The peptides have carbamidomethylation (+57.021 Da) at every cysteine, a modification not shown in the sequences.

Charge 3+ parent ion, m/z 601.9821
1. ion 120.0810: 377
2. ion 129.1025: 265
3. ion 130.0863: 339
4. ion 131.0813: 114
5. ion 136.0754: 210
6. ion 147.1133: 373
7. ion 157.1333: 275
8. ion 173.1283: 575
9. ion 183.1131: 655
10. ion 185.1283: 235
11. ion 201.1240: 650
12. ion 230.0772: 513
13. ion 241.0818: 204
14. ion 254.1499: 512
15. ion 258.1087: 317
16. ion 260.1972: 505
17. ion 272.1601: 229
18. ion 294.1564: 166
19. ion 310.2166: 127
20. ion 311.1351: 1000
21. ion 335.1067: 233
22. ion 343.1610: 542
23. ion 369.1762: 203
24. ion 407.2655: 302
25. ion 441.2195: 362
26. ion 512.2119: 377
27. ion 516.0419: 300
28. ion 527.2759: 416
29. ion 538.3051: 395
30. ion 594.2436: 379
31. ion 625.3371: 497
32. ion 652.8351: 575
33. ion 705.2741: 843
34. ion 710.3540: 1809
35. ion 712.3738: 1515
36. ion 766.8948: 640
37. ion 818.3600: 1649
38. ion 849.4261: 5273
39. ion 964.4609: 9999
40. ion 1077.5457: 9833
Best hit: LSALDNLLN[Deamidated]HSSMFLK
Reliability: confident
Modifications: deamidation on N9
Formula: C80H130N20O25S
Explained intensity: 84%
Cleavages seen: 13 of 15
Observed mass: 1802.924 Da
Residues whose order the peaks leave open: L1-S2, N6-L7
Ions assigned:
120.0810	immonium F
129.1025	y1-H2O
130.0863	y1-NH3
147.1133	y1
157.1333	int(AL-CO)
173.1283	a2
183.1131	b2-H2O
185.1283	int(AL)
201.1240	b2
230.0772	int(DN)
254.1499	b3-H2O
260.1972	y2
272.1601	b3
343.1610	int(LDN)
407.2655	y3
538.3051	y4
625.3371	y5
652.8351	y11^2
710.3540	y12^2
712.3738	y6
766.8948	y13^2
849.4261	y7
964.4609	y8
1077.5457	y9

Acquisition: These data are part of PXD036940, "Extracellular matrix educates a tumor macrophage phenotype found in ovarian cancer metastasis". Derived from Homo sapiens. The sample: clinical group: ovarian cancer metastasis; extract: ECM enrichment, urea solubilization, trypsin digest. Protease for the digest: trypsin. The measurements were made on Q Exactive.